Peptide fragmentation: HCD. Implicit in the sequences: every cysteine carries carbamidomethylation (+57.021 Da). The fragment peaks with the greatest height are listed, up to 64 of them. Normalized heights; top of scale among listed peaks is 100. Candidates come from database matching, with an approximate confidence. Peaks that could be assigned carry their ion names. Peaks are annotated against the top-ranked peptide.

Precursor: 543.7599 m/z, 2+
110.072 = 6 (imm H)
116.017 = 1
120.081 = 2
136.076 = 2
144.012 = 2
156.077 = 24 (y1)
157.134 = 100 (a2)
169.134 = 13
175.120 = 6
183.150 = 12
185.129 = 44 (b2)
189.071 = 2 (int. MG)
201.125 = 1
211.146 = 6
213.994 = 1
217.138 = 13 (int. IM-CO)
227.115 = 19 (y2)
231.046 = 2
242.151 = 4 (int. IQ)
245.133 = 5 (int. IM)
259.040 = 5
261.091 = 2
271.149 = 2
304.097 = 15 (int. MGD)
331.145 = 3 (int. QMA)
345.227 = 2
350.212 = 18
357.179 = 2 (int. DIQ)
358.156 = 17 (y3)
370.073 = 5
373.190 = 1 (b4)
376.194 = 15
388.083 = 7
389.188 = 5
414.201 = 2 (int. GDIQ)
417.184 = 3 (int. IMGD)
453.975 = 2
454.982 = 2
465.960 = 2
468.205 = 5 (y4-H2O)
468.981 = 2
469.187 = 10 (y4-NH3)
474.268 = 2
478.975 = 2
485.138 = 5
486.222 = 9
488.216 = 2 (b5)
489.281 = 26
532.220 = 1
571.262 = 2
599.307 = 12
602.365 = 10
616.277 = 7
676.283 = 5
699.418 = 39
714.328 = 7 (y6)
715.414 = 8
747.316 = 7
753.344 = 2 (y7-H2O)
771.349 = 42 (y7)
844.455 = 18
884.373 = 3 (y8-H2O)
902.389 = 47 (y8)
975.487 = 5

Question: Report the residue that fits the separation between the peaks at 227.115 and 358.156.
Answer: The residue mass of methionine (M) is 131.040, which matches the gap of 131.041.

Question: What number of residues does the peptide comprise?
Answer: 10 residues in total.

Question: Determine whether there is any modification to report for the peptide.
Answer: Modifications to report: none.

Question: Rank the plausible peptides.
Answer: {"AIMGDIQMAH": 0.99}

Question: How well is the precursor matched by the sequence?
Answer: Calculation gives m/z 543.7572, hence an error of +5.0 ppm.

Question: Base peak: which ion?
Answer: Ion a2 is the peak at m/z 157.134: the first 2 residues (AI), charge 1+, minus CO.